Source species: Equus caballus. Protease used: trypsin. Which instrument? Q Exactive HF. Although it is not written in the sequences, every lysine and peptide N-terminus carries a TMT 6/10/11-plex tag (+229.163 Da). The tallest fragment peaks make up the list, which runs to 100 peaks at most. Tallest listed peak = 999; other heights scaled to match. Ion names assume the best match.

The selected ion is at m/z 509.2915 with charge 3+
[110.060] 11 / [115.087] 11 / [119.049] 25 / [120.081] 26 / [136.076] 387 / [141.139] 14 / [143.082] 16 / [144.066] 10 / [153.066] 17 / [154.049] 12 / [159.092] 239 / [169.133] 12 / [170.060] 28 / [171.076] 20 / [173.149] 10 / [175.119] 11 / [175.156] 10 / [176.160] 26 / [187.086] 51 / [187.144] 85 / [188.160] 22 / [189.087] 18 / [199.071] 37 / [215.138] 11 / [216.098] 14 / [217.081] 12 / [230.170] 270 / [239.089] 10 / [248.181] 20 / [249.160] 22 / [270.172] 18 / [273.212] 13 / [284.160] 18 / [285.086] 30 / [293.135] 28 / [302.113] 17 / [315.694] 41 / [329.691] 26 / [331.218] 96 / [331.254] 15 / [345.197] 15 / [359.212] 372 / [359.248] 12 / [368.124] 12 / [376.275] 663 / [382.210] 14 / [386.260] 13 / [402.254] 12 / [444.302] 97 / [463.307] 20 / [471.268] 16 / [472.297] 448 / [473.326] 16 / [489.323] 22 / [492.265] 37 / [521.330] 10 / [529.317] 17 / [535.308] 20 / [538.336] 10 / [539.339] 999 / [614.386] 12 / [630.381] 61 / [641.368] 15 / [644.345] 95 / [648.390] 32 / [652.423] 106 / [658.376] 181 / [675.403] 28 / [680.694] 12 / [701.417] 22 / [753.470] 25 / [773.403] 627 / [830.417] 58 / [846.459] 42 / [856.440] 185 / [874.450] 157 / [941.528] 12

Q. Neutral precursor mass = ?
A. Subtract 1.00728 from the m/z and multiply the result by 3: 1524.853 Da.

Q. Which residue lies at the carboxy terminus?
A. Lysine, written K.

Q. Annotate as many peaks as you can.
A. 136.076 (imm(Y)); 159.092 (imm(W)); 187.144 (int(TL-CO)); 189.087 (int(DT-CO)); 199.071 (int(DT-H2O)); 215.138 (int(TL)); 217.081 (int(DT)); 230.170 (tag ion); 270.172 (y2++); 302.113 (int(WD)); 331.218 (a1); 359.212 (b1); 359.248 (y1-NH3); 376.275 (y1); 444.302 (a2); 472.297 (b2); 521.330 (y2-H2O); 539.339 (y2); 630.381 (a3); 652.423 (y3); 658.376 (b3); 753.470 (y4); 773.403 (b4); 846.459 (a5); 856.440 (b5-H2O); 874.450 (b5)

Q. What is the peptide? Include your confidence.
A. ELWDTLYK (99%)

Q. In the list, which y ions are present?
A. y1, y2, y3 and y4.

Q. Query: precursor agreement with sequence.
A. The theoretical value, m/z 509.2937, yields a relative error of -4.4 ppm.

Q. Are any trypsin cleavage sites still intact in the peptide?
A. Missed cleavages: none.